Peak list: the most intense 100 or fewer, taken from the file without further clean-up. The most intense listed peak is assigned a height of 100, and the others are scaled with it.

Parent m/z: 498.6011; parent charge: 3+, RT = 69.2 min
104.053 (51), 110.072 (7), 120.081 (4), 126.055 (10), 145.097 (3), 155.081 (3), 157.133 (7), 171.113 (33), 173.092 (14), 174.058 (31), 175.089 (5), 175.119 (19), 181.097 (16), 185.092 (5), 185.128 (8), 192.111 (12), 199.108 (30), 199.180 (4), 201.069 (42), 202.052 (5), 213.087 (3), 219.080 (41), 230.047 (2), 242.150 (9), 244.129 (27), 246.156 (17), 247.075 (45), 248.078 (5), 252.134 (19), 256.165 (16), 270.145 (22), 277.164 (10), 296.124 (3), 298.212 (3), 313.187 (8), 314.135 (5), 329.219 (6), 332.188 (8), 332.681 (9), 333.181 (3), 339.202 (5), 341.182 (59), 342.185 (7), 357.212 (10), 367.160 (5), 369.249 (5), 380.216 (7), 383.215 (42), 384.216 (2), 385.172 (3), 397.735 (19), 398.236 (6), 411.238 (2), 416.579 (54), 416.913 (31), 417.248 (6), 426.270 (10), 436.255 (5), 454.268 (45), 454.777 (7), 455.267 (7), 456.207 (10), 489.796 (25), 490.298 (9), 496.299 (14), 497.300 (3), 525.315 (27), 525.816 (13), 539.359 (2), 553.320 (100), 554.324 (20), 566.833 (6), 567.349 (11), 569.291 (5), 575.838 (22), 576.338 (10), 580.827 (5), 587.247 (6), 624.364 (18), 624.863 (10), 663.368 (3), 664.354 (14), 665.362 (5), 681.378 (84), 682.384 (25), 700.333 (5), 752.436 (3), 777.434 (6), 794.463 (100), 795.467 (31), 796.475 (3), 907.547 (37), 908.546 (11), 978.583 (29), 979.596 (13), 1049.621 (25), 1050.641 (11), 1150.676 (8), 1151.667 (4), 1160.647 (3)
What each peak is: 175.119 is y1; 246.156 is y2; 383.215 is y3; 192.111 is y3^2; 496.299 is y4; 553.320 is y5; 277.164 is y5^2; 681.378 is y6; 794.463 is y7; 397.735 is y7^2; 907.547 is y8; 978.583 is y9; 489.796 is y9^2; 1049.621 is y10; 525.315 is y10^2; 1150.676 is y11; 575.838 is y11^2; 624.364 is y12^2; 416.579 is y12^3; 247.075 is b2; 587.247 is b6; 700.333 is b7; 664.354 is y6-NH3; 332.681 is y6-NH3^2; 777.434 is y7-NH3; 566.833 is y11-H2O^2; 219.080 is a2; 145.097 is int. TA-CO; 155.081 is int. TA-H2O; 157.133 is int. AI-CO; 171.113 is int. GI; 173.092 is int. TA; 181.097 is int. PT-H2O; 185.092 is int. DP-CO; 185.128 is int. AI; 199.108 is int. PT; 213.087 is int. DP; 242.150 is int. LQ; 244.129 is int. TAA; 252.134 is int. PTA-H2O; 256.165 is int. AAI; 270.145 is int. PTA; 296.124 is int. DPT-H2O; 298.212 is int. AIL; 314.135 is int. DPT; 341.182 is int. PTAA; 357.212 is int. TAAI; 369.249 is int. AAIL; 385.172 is int. DPTA; 426.270 is int. AILQ; 454.268 is int. PTAAI; 567.349 is int. PTAAIL; 104.053 is imm. M; 110.072 is imm. H; 248.078 is b2 iso1; 333.181 is y6-NH3^2 iso1; 342.185 is int. PTAA iso1; 384.216 is y3 iso1; 398.236 is y7^2 iso1; 416.913 is y12^3 iso1; 417.248 is y12^3 iso2; 455.267 is int. PTAAI iso1; 490.298 is y9^2 iso1; 497.300 is y4 iso1; 525.816 is y10^2 iso1; 554.324 is y5 iso1; 576.338 is y11^2 iso1; 624.863 is y12^2 iso1; 665.362 is y6-NH3 iso1; 682.384 is y6 iso1; 795.467 is y7 iso1; 796.475 is y7 iso2; 908.546 is y8 iso1
ID: MDPTAAILQGIHAR (confidence 0.99)
Modifications: none | Elemental formula: C64H108N20O19S | Bond coverage: 12 of 13 | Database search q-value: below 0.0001 | Protein match: Malate dehydrogenase (Oxaloacetate-decarboxylating) (NADP(+)), Phosphate acetyltransferase (Pden_0848, A1B0B6) | Protein positions: 430-443 | Taxon: Paracoccus denitrificans

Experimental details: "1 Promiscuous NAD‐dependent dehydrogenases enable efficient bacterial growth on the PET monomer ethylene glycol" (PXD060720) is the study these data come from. Source organism: Paracoccus denitrificans SD1. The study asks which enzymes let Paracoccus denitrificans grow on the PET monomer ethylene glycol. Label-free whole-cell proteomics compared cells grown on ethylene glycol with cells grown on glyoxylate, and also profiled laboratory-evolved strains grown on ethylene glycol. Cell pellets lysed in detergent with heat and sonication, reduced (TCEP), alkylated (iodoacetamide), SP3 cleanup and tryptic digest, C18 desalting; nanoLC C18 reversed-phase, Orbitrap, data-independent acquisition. Sample details: material: cells. Proteolysis was carried out with trypsin. Acquired on Orbitrap Exploris 480 with HCD.